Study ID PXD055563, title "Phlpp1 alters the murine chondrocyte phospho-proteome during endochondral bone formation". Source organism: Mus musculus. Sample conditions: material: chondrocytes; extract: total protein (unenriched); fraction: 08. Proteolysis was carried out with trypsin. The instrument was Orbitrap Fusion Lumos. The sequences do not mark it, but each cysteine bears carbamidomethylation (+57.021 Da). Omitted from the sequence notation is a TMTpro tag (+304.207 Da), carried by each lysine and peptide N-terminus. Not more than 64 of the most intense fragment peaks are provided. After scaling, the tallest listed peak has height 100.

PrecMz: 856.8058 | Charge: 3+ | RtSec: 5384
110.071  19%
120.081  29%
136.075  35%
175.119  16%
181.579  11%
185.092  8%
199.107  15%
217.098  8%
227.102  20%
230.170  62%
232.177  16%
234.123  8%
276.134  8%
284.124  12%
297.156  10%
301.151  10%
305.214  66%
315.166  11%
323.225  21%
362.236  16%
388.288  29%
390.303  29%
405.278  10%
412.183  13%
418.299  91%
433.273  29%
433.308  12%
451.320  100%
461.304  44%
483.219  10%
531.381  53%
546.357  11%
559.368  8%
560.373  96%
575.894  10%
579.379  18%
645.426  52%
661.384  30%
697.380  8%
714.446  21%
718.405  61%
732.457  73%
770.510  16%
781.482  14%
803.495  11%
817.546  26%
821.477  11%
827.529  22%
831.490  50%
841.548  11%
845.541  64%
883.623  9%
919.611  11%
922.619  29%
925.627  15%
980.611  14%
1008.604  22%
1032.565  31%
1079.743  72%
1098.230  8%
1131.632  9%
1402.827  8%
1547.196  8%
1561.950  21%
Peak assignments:
ion	m/z
y(1)+ +K	451.320
y(2)+ +Q	579.379
y(4)+ +NQ	821.477
b(1)+ +Q	433.273
b(2)+ +I	546.357
b(3)+ +D	661.384
b(4)+ +G	718.405
b(5)+ +I	831.490
b(8)+ +GSG	1032.565
b(9)+ +V	1131.632
y(1)-H2O+	433.308
a(1)+	405.278
a(5)+	803.495
int(GSGV)	301.151
int(GIGS)	315.166
imm(F)	120.081
intact tag	305.214
Likeliest peptide: QIDGIGSGVNFQLNNQQK - confident
Monoisotopic mass: 2567.3953 Da
Precursor error: +0.1 ppm
Cleavages seen: 10 of 17
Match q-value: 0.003
Taxon: Mus musculus
Residues whose order the peaks leave open: G6-G8, N10-N14, N15-Q16
Probable co-eluting peptide: LINSLYPEGQAPVKK, charge 3, m/z 857.19; its peaks: b(2)+ 531.381, b(3)+ 645.426, b(4)+ 732.457, b(5)+ 845.541, y(2)+ 883.623, b(6)+ 1008.604, y(4)+ 1079.743, y(9)+ 1561.950